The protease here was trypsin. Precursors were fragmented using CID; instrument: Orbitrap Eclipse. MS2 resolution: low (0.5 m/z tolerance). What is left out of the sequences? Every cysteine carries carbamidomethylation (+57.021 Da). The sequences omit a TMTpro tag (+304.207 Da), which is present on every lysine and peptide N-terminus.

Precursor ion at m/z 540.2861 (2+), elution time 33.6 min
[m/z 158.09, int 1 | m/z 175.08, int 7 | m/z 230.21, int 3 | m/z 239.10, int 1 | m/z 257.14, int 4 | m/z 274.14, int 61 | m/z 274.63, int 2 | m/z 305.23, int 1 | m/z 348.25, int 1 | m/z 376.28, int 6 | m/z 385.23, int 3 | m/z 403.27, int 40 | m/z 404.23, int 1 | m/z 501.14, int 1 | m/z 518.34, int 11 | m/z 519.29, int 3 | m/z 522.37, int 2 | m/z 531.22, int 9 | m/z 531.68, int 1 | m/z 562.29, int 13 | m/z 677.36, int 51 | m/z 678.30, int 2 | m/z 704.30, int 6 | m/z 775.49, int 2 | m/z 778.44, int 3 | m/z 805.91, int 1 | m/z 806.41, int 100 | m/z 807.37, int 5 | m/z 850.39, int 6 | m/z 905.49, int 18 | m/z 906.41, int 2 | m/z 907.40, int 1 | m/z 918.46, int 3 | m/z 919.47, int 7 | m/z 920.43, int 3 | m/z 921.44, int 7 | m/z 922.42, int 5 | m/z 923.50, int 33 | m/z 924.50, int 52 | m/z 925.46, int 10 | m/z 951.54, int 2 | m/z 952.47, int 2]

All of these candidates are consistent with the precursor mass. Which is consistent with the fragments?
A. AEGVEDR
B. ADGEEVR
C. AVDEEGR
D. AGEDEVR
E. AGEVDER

D
The matched b and y ions number 6 for A, 8 for B, 4 for C, 10 for D and 6 for E.

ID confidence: 0.85
Alternatives: ADADEVR (confidence 0.15)
Matched peaks (best match): y1 (175.08), y2-NH3 (257.14), y2 (274.14), a1 (348.25), b1 (376.28), y3-H2O (385.23), y3 (403.27), y3 isotope (404.23), y4 (518.34), y4 isotope (519.29), parent-H2O++ (531.22), b3 (562.29), b4 (677.36), b4 isotope (678.30), y6 (704.30), a5 (778.44), b5 (806.41), b5 isotope (807.37), b6 (905.49), b6 isotope (906.41)